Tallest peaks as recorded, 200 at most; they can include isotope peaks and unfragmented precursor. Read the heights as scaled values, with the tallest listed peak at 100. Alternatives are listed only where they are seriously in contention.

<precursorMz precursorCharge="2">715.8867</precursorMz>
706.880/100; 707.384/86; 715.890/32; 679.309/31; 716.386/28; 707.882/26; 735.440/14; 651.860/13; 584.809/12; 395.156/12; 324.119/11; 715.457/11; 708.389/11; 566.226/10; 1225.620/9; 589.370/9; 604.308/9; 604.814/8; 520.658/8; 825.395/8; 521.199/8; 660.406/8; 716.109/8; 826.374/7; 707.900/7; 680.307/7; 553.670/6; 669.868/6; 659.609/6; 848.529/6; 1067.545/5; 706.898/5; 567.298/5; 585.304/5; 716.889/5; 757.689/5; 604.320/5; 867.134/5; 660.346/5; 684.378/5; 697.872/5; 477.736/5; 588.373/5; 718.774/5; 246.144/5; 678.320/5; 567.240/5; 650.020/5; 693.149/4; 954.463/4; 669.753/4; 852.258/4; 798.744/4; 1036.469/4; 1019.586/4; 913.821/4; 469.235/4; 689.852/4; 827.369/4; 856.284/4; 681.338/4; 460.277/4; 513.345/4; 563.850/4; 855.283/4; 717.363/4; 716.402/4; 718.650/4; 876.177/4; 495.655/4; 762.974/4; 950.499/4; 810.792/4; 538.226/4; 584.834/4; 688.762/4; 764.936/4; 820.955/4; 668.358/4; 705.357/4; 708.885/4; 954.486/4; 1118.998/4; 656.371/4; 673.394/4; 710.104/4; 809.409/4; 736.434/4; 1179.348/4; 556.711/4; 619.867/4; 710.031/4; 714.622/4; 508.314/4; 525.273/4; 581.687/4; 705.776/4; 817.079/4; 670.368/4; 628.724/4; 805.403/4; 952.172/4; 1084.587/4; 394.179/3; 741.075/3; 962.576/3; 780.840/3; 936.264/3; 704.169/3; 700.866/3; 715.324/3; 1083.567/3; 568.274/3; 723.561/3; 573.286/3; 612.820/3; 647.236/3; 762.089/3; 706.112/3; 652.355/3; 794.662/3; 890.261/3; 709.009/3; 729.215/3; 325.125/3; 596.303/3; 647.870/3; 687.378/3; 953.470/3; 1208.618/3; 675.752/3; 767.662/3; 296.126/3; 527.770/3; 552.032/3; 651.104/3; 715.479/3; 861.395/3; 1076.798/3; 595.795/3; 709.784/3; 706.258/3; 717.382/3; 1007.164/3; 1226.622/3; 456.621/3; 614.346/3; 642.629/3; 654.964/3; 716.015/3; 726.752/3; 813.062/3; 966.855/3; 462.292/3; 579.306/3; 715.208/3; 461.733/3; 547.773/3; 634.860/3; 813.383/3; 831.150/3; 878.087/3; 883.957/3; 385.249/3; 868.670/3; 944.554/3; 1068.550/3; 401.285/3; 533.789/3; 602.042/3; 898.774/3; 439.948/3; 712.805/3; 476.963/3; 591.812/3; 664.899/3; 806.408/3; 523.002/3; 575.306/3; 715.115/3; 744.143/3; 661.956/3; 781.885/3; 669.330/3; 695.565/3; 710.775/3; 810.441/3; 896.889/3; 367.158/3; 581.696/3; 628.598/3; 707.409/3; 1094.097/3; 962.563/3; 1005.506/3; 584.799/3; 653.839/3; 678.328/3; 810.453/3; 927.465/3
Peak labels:
246.144 → y(3) +GLG
460.277 → y(5) +IT
588.373 → y(6) +K
735.440 → y(7) +F
848.529 → y(8) +I
962.576 → y(9) +N
1019.586 → y(10) +G
651.860 → y(13)(2+) +PDA
1084.587 → b(10)
944.554 → y(9)-18
324.119 → b(3)-17
394.179 → b(4)-18
395.156 → b(4)-17
566.226 → b(6)-17
678.320 → b(7)-18
679.309 → b(7)-17
825.395 → b(8)-18
826.374 → b(8)-17
953.470 → b(9)-18
954.463 → b(9)-17
477.736 → b(9)-17(2+)
1067.545 → b(10)-17
533.789 → b(10)-18(2+)
584.809 → b(11)-17(2+)
1225.620 → b(12)-17
612.820 → b(12)-18(2+)
669.868 → b(13)-17(2+)
706.880 → prec-18(2+)
715.890 → prec(2+)
568.274 → int PDAGNI
325.125 → b(3)-17+i
670.368 → b(13)-17(2+)+i
680.307 → b(7)-17+i
707.384 → prec-18(2+)+i
707.882 → prec-18(2+)+2i
708.389 → prec-18(2+)+3i
716.386 → prec(2+)+i
716.889 → prec(2+)+2i
1068.550 → b(10)-17+i
1226.622 → b(12)-17+i
Match: QPDAGNIFKITGLG
Est. probability: 99%
Modified residues: none
Intensity explained: 45%
Bonds covered: 9 of 13
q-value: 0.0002
Neutral mass: 1429.759 Da
Order not fixed by the main ion series: P2-A4, G12-G14

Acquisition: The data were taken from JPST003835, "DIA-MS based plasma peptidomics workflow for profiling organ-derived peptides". The biological source of the sample is Mus musculus. Undigested sample; no protease applied. Analysis was carried out on timsTOF HT.